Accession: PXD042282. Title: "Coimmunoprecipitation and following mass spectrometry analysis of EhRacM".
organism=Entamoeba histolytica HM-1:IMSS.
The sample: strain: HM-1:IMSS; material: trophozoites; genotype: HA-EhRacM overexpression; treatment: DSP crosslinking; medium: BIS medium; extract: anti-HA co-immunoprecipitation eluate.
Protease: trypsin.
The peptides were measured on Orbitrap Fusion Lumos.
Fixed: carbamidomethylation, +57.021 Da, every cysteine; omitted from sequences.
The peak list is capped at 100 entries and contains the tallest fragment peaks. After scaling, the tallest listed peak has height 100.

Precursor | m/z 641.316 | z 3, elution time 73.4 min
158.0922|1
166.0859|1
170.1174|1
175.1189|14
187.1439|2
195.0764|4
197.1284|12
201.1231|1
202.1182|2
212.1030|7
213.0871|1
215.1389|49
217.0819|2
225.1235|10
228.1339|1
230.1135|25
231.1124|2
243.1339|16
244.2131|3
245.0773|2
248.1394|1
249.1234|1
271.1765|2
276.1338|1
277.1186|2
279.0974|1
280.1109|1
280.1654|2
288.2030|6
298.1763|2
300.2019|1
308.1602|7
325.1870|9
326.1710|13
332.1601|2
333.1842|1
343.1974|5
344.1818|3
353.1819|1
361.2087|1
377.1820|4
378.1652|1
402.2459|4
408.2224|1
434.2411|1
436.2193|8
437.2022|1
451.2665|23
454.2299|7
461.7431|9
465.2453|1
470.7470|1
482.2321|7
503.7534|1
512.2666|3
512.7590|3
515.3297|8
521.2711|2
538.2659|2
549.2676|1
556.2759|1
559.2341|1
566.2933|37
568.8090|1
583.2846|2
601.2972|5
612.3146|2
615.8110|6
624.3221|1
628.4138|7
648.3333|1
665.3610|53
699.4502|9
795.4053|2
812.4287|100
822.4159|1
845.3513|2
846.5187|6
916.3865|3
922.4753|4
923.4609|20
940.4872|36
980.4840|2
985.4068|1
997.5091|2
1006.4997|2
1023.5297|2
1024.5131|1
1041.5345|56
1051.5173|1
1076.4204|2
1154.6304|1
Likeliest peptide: DELKDDEACFALINLR, probability 90%
Mods: only the fixed ones; Formula: C82H132N22O29S; Theoretical neutral mass: 1920.9251 Da; Explained intensity: 10%; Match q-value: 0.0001; Organism: Entamoeba histolytica; Precursor neutral mass: 1920.926 Da; Residues whose order the peaks leave open: D1-E2, L3-E7
Fragment ions:
  175.1189 y1
  699.4502 y6
  515.3297 y4
  628.4138 y5
  288.2030 y2
  846.5187 y7
  402.2459 y3
  916.3865 b8
  1076.4204 b9
  245.0773 b2
  271.1765 y2-NH3
  845.3513 b7
  217.0819 a2
  158.0922 y1-NH3